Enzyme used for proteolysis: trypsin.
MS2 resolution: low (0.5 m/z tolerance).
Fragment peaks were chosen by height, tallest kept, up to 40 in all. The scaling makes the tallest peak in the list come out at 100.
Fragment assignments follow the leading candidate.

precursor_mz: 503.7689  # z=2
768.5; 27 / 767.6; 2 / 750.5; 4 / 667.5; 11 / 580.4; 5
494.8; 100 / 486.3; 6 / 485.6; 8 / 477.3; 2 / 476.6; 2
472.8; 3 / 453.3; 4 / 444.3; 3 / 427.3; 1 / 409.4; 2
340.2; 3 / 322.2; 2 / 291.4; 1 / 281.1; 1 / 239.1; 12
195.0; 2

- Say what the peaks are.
  494.8 parent-H2O++; 768.5 y7; 239.1 b2; 667.5 y6; 580.4 y5; 750.5 y7-H2O; 453.3 y8++; 340.2 b3; 444.3 y8-H2O++; 322.2 b3-H2O; 427.3 b4

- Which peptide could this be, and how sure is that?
  THTSPVQAR[Label:13C(6)15N(4)]
Estimated confidence: very high, 99%

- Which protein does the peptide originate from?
  Phenylalanine--tRNA ligase alpha subunit (pheS, A6QG39), residues 171 to 179.